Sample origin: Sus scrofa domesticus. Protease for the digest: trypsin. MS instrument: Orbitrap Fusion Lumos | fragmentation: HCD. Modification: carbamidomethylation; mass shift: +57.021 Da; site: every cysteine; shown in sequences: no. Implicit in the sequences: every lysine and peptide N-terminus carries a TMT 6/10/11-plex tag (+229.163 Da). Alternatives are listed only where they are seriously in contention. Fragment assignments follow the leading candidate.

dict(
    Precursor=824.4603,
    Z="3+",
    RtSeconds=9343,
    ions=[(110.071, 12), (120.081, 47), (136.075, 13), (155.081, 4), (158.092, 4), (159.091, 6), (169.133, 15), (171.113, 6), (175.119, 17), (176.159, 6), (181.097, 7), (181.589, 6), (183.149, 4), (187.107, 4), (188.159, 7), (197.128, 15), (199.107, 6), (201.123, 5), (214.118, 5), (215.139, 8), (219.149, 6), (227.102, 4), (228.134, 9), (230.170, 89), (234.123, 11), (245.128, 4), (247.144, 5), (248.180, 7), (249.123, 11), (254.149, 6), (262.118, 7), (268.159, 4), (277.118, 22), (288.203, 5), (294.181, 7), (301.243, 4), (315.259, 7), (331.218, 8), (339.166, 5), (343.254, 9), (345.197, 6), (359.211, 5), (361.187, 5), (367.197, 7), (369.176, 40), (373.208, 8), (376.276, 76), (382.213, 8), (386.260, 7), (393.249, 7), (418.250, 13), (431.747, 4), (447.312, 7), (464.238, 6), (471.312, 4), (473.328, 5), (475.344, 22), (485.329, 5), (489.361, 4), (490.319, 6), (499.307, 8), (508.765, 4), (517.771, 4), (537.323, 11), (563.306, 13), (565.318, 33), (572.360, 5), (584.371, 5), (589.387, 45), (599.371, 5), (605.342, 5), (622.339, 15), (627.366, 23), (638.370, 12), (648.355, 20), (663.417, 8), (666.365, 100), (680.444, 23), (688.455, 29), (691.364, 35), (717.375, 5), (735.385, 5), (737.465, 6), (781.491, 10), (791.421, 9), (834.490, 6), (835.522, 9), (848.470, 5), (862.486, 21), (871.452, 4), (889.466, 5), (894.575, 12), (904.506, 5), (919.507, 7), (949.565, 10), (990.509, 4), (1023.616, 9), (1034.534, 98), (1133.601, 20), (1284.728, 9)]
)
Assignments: {"y1 +K": 376.276, "y2 +V": 475.344, "y3 +N": 589.387, "y4 +V": 688.455, "y5 +F": 835.522, "y6 +N": 949.565, "b1 +T": 331.218, "b2 +S": 418.250, "b3 +F": 565.318, "b4 +T": 666.365, "b6 +PV": 862.486, "b7 +G": 919.507, "b8 +D": 1034.534, "b9 +V": 1133.601, "y3-NH3": 572.360, "b4-H2O": 648.355, "a3": 537.323, "a4": 638.370, "a6": 834.490, "internal PV-CO": 169.133, "internal TP-CO": 171.113, "internal TP-H2O": 181.097, "internal PV": 197.128, "internal TP": 199.107, "internal VN": 214.118, "internal VF-CO": 219.149, "internal LN": 228.134, "internal NF-CO": 234.123, "internal VF": 247.144, "internal FT": 249.123, "internal PVG": 254.149, "internal NF": 262.118, "internal FE": 277.118, "internal NFV": 361.187, "internal PVGD": 369.176, "immonium F": 120.081, "tag ion": 230.170}
Interpretation: TSFTPVGDVFELNFVNVK
Confidence: 0.99
Modified residues: only the fixed ones | Chemical formula: C110[13C]8H181N23[15N]2O32 | Calculated monoisotopic mass: 2470.3514 Da | Mass error: +3.1 ppm | Matched intensity: 64% | Bond coverage: 14 of 17 | Observed mass: 2470.359 Da